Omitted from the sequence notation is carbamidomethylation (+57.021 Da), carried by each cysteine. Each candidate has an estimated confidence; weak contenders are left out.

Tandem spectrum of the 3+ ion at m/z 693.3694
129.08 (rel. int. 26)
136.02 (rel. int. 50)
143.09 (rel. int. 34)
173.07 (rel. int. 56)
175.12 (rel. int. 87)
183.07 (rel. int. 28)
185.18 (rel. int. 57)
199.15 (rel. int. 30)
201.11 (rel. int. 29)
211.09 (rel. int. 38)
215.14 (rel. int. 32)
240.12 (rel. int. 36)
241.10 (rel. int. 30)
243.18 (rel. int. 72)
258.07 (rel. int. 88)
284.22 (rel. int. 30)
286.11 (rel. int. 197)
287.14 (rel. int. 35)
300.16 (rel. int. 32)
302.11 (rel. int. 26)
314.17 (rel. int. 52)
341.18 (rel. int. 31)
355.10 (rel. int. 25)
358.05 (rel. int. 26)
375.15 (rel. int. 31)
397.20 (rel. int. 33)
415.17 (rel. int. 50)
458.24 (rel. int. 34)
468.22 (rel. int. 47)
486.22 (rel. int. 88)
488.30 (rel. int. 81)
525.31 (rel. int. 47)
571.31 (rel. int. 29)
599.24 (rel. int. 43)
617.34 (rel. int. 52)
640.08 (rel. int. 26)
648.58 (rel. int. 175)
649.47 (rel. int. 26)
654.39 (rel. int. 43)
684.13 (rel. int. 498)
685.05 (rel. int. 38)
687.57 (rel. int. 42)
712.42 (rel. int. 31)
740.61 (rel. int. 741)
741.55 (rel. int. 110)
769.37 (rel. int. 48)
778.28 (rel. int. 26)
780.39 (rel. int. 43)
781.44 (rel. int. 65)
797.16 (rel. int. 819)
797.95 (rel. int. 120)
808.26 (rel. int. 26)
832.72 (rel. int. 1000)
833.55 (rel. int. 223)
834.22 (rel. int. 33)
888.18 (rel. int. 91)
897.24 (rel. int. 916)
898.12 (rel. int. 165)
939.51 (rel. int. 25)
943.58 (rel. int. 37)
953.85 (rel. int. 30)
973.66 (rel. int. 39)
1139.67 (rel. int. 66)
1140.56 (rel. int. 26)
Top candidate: DGLEALIARPVYYELAER
Confidence in the match: very high
Modifications: none; Molecular formula: C94H148N24O29; Error: +0.9 ppm; Bonds covered: 13 of 17; Neutral mass: 2077.086 Da; Stretches of unproven order: D1-G2, P10-Y12, A16-E17
Assigned peaks: 136.02: immonium Y, 173.07: b2, 175.12: y1, 258.07: a3, 286.11: b3, 375.15: y3, 397.20: b4-18, 415.17: b4, 458.24: a5, 468.22: b5-18, 486.22: b5, 488.30: y4, 571.31: a6, 617.34: y5, 648.58: y10^2+, 684.13: y11^2+, 712.42: b7, 740.61: y12^2+, 780.39: y6, 797.16: y13^2+, 832.72: y14^2+, 888.18: b16^2+ or y15-18^2+, 897.24: y15^2+, 939.51: b9, 1139.67: y9, 1140.56: y9 13C

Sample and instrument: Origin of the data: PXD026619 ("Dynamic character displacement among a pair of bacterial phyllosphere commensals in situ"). Organisms in this study: Rhizobium sp. Leaf68 and Sphingomonas sp. Leaf257. Proteins were digested with trypsin. Instrument: Orbitrap Fusion; fragmentation: HCD. MS2 resolution: low (0.5 m/z tolerance).